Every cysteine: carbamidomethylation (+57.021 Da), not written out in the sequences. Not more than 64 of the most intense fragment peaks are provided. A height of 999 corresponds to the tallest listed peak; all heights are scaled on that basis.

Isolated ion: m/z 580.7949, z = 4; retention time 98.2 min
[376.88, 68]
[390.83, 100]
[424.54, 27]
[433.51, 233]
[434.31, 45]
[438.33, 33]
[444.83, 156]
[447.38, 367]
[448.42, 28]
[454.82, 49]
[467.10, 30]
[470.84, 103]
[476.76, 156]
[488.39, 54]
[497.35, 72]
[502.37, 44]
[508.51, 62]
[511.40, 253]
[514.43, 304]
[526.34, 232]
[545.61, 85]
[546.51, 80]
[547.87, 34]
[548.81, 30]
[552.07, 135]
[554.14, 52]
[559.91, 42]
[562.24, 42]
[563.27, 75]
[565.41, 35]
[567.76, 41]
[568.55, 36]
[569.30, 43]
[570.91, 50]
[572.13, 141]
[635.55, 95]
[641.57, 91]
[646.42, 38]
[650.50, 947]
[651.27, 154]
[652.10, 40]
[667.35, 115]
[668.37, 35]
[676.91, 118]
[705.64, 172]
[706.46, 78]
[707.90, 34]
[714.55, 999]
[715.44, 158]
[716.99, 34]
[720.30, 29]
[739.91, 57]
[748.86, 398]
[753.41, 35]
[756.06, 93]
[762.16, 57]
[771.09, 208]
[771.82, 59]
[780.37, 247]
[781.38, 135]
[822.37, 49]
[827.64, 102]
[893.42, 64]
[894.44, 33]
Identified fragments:
444.83  y8++
650.50  y11++
714.55  y12++
476.76  y12+++
771.09  y13++
514.43  y13+++
827.64  y14++
552.07  y14+++
554.14  b5
667.35  b6
780.37  b7
390.83  b7++
893.42  b8
447.38  b8++
511.40  b9++
635.55  b11++
526.34  y9++ or a5
668.37  b6 M+1
781.38  b7 M+1
894.44  b8 M+1
Leading candidate: SDHDVILLQFTYGSRPQESK
ID confidence: fairly high
Formula: C102H158N28O34; Monoisotopic mass: 2319.1495 Da; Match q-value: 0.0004; Residues whose order the peaks leave open: S1-V5, F10-T11, G13-K20

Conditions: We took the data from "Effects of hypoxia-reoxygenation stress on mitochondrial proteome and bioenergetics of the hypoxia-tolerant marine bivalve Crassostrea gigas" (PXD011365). Species: Magallana gigas. Sample conditions: material: gill mitochondria; extract: phosphoprotein-enriched mitochondrial proteins. Proteins were proteolysed with trypsin. The technique used to fragment the peptides was CID. Low-resolution MS/MS; allow 0.5 m/z on fragment masses.